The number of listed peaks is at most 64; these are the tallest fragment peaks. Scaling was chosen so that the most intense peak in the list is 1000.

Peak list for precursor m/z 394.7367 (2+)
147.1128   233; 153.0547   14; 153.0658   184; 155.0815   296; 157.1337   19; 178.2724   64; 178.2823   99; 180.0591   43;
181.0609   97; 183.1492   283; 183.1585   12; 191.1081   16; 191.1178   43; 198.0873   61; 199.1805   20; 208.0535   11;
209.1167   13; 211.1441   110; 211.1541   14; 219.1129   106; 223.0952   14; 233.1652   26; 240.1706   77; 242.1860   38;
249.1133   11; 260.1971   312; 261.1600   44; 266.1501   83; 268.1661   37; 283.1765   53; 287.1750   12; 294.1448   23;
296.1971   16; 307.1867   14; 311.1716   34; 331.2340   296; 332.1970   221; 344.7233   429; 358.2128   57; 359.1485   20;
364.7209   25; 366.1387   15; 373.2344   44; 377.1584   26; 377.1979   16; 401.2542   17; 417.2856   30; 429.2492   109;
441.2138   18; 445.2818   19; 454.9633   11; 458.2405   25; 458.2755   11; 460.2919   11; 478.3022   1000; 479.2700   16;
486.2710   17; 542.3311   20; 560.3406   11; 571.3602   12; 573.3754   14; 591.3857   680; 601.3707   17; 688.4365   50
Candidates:
1. (+43.01)-GPIFALK: 0.75
Matched peaks: 147.11 [y1]; 183.15 [internal PI-CO]; 191.12 [internal FA-CO]; 198.09 [b2]; 211.14 [internal PI]; 219.11 [internal FA]; 233.17 [internal IF-CO]; 242.19 [y2-H2O]; 260.20 [y2]; 261.16 [internal IF]; 283.18 [a3]; 296.20 [y5²⁺]; 311.17 [b3]; 331.23 [y3]; 332.20 [internal IFA]; 344.72 [y6²⁺]; 358.21 [internal PIF]; 429.25 [internal PIFA]; 445.28 [internal IFAL]; 458.24 [b4]; 460.29 [y4-H2O]; 478.30 [y4]; 542.33 [internal PIFAL]; 591.39 [y5]; 688.44 [y6]

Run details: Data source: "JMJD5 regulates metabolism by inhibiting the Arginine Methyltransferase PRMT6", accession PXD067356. Organisms in this study: Homo sapiens and Mus musculus. Sample conditions: genotype: JMJD5 catalytically dead mutant. Protease used: trypsin. Fragment spectra were generated by HCD and measured on Orbitrap Fusion Lumos.